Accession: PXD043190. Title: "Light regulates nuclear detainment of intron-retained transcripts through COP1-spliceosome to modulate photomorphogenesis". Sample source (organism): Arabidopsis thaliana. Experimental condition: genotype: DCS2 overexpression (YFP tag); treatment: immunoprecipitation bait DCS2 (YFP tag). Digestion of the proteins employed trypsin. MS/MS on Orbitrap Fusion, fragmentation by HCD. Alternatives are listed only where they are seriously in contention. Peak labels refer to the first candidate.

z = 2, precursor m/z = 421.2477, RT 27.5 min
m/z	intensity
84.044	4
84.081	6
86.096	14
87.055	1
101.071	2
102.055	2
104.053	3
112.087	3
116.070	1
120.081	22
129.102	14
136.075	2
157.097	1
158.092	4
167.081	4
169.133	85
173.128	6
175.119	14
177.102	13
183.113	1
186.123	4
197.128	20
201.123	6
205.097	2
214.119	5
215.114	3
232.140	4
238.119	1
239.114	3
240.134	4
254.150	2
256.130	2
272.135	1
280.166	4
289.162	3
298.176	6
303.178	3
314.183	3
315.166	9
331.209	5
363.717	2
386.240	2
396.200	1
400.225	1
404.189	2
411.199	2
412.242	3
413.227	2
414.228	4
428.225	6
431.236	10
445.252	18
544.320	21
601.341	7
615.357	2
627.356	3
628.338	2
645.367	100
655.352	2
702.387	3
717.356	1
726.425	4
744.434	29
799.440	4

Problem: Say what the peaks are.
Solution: 645.37 y6, 169.13 a2, 744.43 y7, 544.32 y5, 197.13 b2, 445.25 y4, 175.12 y1, 129.10 int. VG-CO, 315.17 int. TVN, 298.18 b3, 201.12 int. VT, 428.23 y4-NH3, 173.13 int. VT-CO, 214.12 int. VN, 331.21 y3, 158.09 y1-NH3, 186.12 int. VN-CO, 726.43 y7-H2O, 232.14 y2, 280.17 b3-H2O, 215.11 y2-NH3, 412.24 prec-H2O++, 314.18 y3-NH3, 112.09 imm. R-NH3, 627.36 y6-H2O, 628.34 y6-NH3, 363.72 y7-H2O++, 183.11 int. VT-H2O, 157.10 int. VG, 87.06 imm. N

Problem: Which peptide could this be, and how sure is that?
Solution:
1) PVTVNVGR (confidence 99%)

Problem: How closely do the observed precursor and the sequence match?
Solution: With a calculated m/z of 421.2482, the error comes to -1.1 ppm.